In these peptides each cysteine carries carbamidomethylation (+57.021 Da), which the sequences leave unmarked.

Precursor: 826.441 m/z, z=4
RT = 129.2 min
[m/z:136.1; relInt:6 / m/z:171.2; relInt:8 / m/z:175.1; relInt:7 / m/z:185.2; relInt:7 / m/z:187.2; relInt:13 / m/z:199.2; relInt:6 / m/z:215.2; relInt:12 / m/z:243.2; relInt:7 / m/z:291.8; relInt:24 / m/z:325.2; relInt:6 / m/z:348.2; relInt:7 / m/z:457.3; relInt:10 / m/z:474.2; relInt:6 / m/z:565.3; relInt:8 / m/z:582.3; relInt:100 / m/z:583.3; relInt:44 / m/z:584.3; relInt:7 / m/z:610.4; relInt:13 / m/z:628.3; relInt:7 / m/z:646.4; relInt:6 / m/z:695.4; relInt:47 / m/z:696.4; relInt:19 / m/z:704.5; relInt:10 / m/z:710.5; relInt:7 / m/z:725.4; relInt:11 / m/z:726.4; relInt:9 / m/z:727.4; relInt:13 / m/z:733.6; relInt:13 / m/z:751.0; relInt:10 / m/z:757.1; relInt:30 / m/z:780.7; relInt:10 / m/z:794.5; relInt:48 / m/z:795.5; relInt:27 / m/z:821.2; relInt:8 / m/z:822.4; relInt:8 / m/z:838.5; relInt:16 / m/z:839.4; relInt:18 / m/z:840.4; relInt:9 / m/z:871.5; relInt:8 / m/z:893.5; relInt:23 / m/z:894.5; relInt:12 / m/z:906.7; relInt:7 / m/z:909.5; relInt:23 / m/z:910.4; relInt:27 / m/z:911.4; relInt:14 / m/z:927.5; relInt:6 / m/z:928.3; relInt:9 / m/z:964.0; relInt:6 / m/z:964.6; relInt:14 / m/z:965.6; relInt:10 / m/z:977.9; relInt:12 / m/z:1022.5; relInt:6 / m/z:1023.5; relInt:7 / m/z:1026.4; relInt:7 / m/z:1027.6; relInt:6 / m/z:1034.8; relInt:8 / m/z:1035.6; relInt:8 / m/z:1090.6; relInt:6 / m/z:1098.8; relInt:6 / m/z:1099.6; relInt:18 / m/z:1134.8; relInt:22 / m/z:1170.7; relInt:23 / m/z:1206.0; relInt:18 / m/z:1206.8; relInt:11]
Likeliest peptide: LTQNPVLVHDDELIHETLEAAAVVLPYFR
How sure: high
Competing matches: none
Calculated monoisotopic mass: 3301.7347 Da
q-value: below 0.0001
Protein match: Uncharacterized protein (SPN3US_0052, G5DEE5)
Position in protein: 22-50
Organism: Salmonella phage
Neutral mass: 3301.735 Da
Residues whose order the peaks leave open: L1-T2, Q3-N4, P5-L13, I14-E16, E19-A20, Y27-F28
Labelled peaks:
* 582.3 = y4+
* 794.5 = y6+
* 695.4 = y5+
* 583.3 = y4+ isotope
* 757.1 = b20+++
* 795.5 = y6+ isotope
* 291.8 = y4++
* 893.5 = y7+
* 1134.8 = b20++
* 696.4 = y5+ isotope
* 1206.0 = b22++
* 964.6 = y8+
* 187.2 = a2+
* 610.4 = y16+++
* 215.2 = b2+
* 894.5 = y7+ isotope
* 977.9 = b17++
* 725.4 = y13++
* 965.6 = y8+ isotope
* 457.3 = b4+
* 565.3 = y4-NH3+
* 1035.6 = y9+
* 1034.8 = b18++
* 348.2 = y5++
* 175.1 = y1+
* 243.2 = y3++
* 325.2 = b3-H2O+
* 136.1 = immonium Y
* 927.5 = b16++

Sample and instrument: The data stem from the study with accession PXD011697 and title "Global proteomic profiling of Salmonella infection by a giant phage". The sample is from Salmonella phage SPN3US. Recorded for this sample: material: cells; medium: M9CA medium with glucose. Proteins were cut into peptides with trypsin. These spectra were measured on Orbitrap Fusion Lumos. Fragment m/z values are accurate only to about 0.5.